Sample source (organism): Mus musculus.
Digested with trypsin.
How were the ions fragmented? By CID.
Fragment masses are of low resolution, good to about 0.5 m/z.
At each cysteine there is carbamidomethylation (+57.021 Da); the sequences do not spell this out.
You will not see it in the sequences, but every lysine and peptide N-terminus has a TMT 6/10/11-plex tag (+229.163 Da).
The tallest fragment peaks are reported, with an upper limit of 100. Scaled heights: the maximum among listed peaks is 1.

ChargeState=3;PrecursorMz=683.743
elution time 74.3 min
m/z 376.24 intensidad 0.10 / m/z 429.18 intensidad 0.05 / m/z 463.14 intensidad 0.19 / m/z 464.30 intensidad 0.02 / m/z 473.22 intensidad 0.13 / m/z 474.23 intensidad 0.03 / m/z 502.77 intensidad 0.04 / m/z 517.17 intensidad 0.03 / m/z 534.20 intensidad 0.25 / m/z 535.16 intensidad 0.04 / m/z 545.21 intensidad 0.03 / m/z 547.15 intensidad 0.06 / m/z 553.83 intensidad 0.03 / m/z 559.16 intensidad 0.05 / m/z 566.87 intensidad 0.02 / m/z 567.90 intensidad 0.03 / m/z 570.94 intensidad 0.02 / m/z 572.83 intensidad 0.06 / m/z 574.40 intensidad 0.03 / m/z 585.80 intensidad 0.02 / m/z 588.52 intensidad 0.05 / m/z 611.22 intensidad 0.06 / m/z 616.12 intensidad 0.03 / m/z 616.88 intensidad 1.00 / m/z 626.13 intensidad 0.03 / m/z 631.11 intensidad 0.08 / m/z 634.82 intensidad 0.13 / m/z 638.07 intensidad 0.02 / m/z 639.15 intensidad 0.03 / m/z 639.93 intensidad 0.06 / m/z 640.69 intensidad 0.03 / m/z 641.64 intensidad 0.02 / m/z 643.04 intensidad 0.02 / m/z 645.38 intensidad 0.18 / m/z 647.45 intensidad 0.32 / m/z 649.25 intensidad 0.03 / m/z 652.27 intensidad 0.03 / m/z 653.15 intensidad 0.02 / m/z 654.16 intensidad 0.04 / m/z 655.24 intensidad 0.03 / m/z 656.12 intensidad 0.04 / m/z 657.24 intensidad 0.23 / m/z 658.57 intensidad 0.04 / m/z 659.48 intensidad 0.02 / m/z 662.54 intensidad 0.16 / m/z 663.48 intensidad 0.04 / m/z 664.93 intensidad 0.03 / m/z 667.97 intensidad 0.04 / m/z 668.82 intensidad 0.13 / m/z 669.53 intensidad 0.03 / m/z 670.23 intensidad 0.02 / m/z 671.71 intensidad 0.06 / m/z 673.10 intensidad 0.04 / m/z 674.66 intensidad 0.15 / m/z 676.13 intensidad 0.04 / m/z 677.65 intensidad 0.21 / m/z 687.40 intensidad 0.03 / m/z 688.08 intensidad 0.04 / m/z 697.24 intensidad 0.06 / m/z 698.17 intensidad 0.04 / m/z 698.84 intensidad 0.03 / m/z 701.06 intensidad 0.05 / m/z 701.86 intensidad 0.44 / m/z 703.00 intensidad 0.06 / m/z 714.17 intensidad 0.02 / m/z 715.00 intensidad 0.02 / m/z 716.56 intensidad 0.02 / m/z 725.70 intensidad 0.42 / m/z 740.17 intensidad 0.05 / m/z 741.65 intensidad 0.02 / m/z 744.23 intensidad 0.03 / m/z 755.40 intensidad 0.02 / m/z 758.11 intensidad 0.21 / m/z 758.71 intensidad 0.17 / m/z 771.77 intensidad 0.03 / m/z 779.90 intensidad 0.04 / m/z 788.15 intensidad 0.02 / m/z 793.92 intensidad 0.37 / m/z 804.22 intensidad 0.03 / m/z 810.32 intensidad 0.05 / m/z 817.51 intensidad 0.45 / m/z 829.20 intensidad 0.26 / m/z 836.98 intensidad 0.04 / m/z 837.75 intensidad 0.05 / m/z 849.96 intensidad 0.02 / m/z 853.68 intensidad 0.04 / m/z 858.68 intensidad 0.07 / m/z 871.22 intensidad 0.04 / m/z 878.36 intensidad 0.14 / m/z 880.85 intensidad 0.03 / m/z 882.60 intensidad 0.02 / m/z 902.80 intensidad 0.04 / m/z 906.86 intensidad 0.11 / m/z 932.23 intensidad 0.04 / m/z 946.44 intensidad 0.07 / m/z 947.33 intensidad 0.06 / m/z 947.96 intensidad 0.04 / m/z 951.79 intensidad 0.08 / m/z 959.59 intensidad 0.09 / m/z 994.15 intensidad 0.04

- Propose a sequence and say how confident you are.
  ITRQEFIDGILASK
Assignment confidence: 0.99

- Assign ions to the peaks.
  376.24 y1; 463.14 y2; 464.30 y2 13C; 534.20 y3; 535.16 y3 13C; 616.88 b8 2+; 645.38 b9 2+; 647.45 y4; 701.86 b10 2+; 725.70 y11 2+; 758.71 b11 2+; 793.92 b12 2+; 817.51 y6

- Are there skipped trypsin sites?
  1; cleavage was missed after R3.